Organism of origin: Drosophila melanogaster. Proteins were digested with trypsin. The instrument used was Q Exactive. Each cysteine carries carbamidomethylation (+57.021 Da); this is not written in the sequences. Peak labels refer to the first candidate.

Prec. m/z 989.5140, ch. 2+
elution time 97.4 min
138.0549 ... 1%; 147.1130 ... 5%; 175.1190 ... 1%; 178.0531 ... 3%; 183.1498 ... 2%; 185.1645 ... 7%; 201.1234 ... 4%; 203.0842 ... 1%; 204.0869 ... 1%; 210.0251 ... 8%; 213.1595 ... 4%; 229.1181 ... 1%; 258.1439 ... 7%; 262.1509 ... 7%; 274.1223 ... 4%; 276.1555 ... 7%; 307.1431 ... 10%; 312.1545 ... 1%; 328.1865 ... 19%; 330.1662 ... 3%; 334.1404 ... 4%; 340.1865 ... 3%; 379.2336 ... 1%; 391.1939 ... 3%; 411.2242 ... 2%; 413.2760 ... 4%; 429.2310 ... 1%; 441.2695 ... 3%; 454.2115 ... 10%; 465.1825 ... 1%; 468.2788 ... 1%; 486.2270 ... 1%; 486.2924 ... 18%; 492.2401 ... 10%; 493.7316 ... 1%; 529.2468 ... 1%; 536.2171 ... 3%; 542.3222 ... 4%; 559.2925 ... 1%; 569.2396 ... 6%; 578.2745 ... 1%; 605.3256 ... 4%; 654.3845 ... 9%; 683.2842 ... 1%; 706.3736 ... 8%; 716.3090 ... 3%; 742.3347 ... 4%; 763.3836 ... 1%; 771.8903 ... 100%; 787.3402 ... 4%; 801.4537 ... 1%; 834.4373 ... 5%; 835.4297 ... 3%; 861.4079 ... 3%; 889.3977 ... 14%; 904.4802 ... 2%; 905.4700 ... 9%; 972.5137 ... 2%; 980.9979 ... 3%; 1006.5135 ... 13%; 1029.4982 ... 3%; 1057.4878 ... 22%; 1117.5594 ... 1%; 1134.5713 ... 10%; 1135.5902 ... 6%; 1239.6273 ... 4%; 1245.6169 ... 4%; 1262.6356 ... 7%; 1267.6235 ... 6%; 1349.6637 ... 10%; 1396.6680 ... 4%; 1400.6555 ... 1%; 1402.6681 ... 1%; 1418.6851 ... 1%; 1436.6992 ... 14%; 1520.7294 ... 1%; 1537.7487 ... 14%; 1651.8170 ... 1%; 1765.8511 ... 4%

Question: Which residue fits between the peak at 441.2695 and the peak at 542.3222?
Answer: A gap of 101.0527 fits threonine (T), residue mass 101.0477.

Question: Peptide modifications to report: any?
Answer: No reportable modification.

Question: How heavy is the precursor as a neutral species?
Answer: 1977.013 Da = 2 × (m/z − 1.00728).

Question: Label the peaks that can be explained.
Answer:
y1	175.1190
a2	185.1645
b2	213.1595
y2	262.1509
DIT-H2O internal	312.1545
b3	328.1865
DIT internal	330.1662
y3	391.1939
a4	413.2760
VDIT internal	429.2310
b4	441.2695
y4	492.2401
b5	542.3222
y5	605.3256
y6	706.3736
y7	834.4373
y8	905.4700
precursor-NH3(2+)	980.9979
y9	1006.5135
y10-NH3	1117.5594
y10	1134.5713
y11-NH3	1245.6169
y11	1262.6356
y12	1349.6637
y13-H2O	1418.6851
y13	1436.6992
y14-NH3	1520.7294
y14	1537.7487
y16	1765.8511

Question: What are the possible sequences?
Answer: IVDITSSQQTAQTLTESR
Probability correct: 90%